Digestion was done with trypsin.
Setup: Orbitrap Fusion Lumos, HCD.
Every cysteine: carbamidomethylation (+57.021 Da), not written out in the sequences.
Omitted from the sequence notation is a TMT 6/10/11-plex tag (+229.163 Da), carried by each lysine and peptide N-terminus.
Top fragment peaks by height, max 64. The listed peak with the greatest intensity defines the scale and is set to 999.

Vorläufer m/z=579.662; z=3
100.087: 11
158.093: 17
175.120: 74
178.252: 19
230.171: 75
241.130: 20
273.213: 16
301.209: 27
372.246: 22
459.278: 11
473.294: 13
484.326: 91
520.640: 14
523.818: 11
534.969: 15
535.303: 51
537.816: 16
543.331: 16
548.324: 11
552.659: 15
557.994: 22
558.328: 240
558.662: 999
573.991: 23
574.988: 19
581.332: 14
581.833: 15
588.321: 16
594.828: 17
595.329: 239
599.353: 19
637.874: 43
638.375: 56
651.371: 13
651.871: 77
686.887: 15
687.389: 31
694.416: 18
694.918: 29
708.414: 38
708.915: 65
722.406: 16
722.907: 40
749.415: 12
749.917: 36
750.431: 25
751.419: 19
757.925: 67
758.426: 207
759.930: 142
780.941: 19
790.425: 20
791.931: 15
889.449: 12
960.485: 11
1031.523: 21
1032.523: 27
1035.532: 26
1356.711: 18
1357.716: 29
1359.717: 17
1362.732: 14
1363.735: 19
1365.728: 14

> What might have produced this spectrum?
AASEKEDILM(+15.99)R [very strong]

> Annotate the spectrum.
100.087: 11 unassigned
158.093: 17 y1-NH3
175.120: 74 y1
178.252: 19 unassigned
230.171: 75 cleaved tag
241.130: 20 unassigned
273.213: 16 a1
301.209: 27 b1
372.246: 22 b2
459.278: 11 b3
473.294: 13 b5^2+
484.326: 91 y4-CH4SO
520.640: 14 unassigned
523.818: 11 unassigned
534.969: 15 unassigned
535.303: 51 unassigned
537.816: 16 b6^2+
543.331: 16 unassigned
548.324: 11 y4
552.659: 15 unassigned
557.994: 22 unassigned
558.328: 240 prec-CH4SO^3+
558.662: 999 unassigned
573.991: 23 prec-NH3^3+
574.988: 19 unassigned
581.332: 14 unassigned
581.833: 15 unassigned
588.321: 16 b4
594.828: 17 unassigned
595.329: 239 b7^2+
599.353: 19 y5-CH4SO
637.874: 43 unassigned
638.375: 56 unassigned
651.371: 13 unassigned
651.871: 77 b8^2+
686.887: 15 unassigned
687.389: 31 unassigned
694.416: 18 unassigned
694.918: 29 unassigned
708.414: 38 b9^2+
708.915: 65 b9^2+ isotope
722.406: 16 unassigned
722.907: 40 unassigned
749.415: 12 unassigned
749.917: 36 unassigned
750.431: 25 unassigned
751.419: 19 unassigned
757.925: 67 unassigned
758.426: 207 unassigned
759.930: 142 unassigned
780.941: 19 unassigned
790.425: 20 unassigned
791.931: 15 unassigned
889.449: 12 unassigned
960.485: 11 unassigned
1031.523: 21 unassigned
1032.523: 27 unassigned
1035.532: 26 unassigned
1356.711: 18 unassigned
1357.716: 29 unassigned
1359.717: 17 unassigned
1362.732: 14 unassigned
1363.735: 19 unassigned
1365.728: 14 y9